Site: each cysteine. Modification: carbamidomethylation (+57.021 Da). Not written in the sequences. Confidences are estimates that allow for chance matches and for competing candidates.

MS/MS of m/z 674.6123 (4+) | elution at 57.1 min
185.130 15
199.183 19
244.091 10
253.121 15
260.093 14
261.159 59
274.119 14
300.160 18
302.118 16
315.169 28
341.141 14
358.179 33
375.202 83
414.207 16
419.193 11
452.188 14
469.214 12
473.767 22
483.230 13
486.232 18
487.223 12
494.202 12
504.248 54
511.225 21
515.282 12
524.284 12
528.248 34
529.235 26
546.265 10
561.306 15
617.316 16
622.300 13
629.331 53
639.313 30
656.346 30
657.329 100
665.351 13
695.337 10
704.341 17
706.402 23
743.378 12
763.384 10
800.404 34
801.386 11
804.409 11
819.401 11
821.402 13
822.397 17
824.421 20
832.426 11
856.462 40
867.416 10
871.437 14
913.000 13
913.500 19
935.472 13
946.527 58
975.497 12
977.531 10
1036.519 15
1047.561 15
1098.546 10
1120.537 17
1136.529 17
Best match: LASALAHNPNSGLHTINLAGNPLEDR (90%)
PTMs: none
Chemical formula: C115H187N37O38
Calculated monoisotopic mass: 2694.3838 Da
Matched intensity: 18%
Cleavages seen: 7 of 25
Protein match: F-actin-uncapping protein LRRC16A (CARMIL1, Q5VZK9)
Protein positions: 266-291
Measured neutral mass: 2694.420 Da
Residues whose order the peaks leave open: L1-A2, S3-N17, P22-L23, E24-R26
Fragment matches: 185.130 b2; 315.169 y5^2; 419.193 y3; 629.331 y5; 743.378 y6; 800.404 y7; 856.462 b17^2; 871.437 y8; 913.000 b18^2; 913.500 b18^2 isotope

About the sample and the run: Species: Homo sapiens. The sample: strain: HK-2; material: cells. The peptides come from proteins digested with trypsin. Spectra were recorded on Q Exactive using HCD fragmentation.